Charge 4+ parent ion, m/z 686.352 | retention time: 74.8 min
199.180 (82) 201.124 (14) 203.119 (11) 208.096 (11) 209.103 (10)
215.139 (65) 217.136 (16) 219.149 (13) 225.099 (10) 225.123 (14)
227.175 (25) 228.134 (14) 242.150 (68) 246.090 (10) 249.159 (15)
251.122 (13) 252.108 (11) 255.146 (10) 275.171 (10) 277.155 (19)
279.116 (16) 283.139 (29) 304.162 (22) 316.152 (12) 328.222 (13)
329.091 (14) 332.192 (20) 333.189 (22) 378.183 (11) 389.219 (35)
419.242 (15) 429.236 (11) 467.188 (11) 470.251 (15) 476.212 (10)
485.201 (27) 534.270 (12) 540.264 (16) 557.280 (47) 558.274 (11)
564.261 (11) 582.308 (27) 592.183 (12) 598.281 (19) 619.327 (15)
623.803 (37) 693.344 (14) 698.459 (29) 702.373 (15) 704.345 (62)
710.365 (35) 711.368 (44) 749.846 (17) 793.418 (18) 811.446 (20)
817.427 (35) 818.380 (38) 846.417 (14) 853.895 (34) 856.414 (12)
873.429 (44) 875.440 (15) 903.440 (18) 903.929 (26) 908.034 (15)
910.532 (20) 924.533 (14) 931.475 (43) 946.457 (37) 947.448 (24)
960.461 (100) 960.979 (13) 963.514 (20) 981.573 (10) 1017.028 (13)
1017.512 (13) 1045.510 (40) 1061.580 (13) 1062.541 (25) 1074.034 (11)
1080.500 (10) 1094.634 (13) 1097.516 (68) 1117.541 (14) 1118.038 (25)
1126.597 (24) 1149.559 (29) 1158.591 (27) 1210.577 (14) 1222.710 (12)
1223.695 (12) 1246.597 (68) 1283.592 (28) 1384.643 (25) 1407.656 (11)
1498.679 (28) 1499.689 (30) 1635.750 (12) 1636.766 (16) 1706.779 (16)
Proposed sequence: LLPGQSDLLVAHNTWHSYQYMLR
Posterior probability: 0.99
Formula: C125H188N34O34S
Cleavages seen: 16 of 22
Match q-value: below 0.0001
Neutral mass: 2741.379 Da
Ions assigned: 199.180 is a2, 227.175 is b2, 283.139 is y4-NH3^2, 316.152 is internal-SDL, 419.242 is y3, 429.236 is internal-SDLL, 485.201 is internal-PGQSD, 540.264 is y8-H2O^2, 582.308 is y4, 598.281 is internal-PGQSDL, 693.344 is b7-H2O, 710.365 is y5, 711.368 is b7, 749.846 is y11^2, 818.380 is y12^2, 853.895 is y13^2, 856.414 is y6-NH3, 873.429 is y6, 903.440 is y14^2, 960.461 is y7, 1017.028 is b18^2, 1074.034 is y17^2, 1080.500 is y8-NH3, 1097.516 is y8, 1117.541 is y18^2, 1118.038 is y18^2 13C, 1283.592 is y9, 1384.643 is y10, 1498.679 is y11, 1499.689 is y11 13C, 1635.750 is y12, 1636.766 is y12 13C, 1706.779 is y13
Likely co-fragmented peptide: LQFMVQGC(cam)ENMC(cam)PSMNLFSHGTR, 4+, precursor 686.80. Ions: 242.150 is b2, 333.189 is y3, 389.219 is b3, 557.280 is y5, 619.327 is b5, 704.345 is y6, 817.427 is y7, 931.475 is y8, 1246.597 is y11

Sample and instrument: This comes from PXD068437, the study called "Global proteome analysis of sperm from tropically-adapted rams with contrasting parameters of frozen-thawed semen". Organism(s): Ovis aries. Sample details: strain: hair sheep. Peptides were produced with trypsin as the protease. Instrument used: Q Exactive Plus.